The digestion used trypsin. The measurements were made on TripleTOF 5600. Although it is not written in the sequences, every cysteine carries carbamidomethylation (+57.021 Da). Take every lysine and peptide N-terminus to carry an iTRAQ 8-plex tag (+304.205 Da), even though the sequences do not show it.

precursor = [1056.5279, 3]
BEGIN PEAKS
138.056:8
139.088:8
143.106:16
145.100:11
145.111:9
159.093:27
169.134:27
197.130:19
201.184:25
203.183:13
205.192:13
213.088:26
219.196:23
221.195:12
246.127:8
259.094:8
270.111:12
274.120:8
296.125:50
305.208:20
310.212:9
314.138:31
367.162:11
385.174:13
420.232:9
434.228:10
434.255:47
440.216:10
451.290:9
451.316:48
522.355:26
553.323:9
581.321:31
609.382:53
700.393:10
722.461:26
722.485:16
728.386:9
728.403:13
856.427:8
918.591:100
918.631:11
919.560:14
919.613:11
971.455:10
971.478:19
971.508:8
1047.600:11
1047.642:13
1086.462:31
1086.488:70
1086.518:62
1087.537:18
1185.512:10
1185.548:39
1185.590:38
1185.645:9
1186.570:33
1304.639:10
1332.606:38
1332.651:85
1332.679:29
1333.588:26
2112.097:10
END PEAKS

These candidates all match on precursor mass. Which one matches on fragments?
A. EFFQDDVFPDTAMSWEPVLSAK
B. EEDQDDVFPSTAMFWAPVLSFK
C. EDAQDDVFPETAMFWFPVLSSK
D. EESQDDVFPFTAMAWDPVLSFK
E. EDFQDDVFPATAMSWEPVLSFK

The peptide is EFFQDDVFPDTAMSWEPVLSAK (A).

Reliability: 0.99
Fragment ions: 159.093 is imm(W), 169.134 is internal PV-28, 197.130 is internal PV, 213.088 is internal PD, 274.120 is internal SW, 310.212 is internal PVL, 385.174 is internal PDTA, 434.255 is b1, 451.290 is y6-17^2, 451.316 is y1, 522.355 is y2, 553.323 is a2, 581.321 is b2, 609.382 is y3, 700.393 is a3, 722.461 is y4, 728.386 is b3, 918.591 is y6, 971.478 is b5, 1047.642 is y7, 1086.518 is b6, 1185.590 is b7, 1304.639 is a8, 1332.651 is b8